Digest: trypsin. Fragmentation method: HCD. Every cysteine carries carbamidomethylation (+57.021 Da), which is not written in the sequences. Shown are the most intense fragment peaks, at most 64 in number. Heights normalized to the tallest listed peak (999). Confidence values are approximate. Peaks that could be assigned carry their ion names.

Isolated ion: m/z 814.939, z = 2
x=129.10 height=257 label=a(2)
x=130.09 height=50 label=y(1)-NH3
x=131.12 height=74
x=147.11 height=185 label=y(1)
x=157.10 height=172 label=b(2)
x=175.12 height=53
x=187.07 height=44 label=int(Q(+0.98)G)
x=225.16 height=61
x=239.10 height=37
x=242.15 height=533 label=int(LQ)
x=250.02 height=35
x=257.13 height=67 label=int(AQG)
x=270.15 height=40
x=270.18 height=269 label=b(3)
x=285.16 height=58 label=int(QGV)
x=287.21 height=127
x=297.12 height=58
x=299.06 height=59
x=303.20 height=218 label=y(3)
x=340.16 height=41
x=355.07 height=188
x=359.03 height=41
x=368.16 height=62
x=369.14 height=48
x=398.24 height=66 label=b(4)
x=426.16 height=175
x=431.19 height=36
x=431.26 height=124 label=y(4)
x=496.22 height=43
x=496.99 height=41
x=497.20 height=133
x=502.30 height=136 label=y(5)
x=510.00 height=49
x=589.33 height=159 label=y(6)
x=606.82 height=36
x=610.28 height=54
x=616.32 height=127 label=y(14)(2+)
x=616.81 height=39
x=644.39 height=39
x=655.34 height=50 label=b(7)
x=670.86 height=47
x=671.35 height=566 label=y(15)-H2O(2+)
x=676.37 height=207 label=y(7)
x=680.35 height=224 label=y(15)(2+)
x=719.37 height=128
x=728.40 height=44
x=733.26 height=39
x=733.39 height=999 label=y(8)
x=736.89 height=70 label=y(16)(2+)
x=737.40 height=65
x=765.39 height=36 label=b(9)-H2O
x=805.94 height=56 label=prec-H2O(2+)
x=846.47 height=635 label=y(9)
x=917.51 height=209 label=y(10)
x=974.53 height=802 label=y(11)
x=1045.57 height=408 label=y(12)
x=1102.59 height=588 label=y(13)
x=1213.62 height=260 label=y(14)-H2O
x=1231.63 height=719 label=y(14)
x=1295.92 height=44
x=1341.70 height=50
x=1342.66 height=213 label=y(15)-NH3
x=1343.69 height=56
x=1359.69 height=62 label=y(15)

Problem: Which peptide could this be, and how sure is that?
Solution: GVLQQ(+0.98)GAGALGSSAQGVK
Posterior probability: 99%
Runners-up: none

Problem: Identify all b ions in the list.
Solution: b2, b3, b4 and b7.

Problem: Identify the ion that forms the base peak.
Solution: m/z 733.39 corresponds to y(8), i.e. the last 8 residues (GSSAQGVK), charge 1+.

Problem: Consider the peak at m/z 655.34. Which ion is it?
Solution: m/z 655.34 is assigned as b(7), that is, the first 7 residues (GVLQQGA), charge 1+.

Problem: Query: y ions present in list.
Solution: y1, y3, y4, y5, y6, y7, y8, y9, y10, y11, y12, y13, y14, y15 and y16.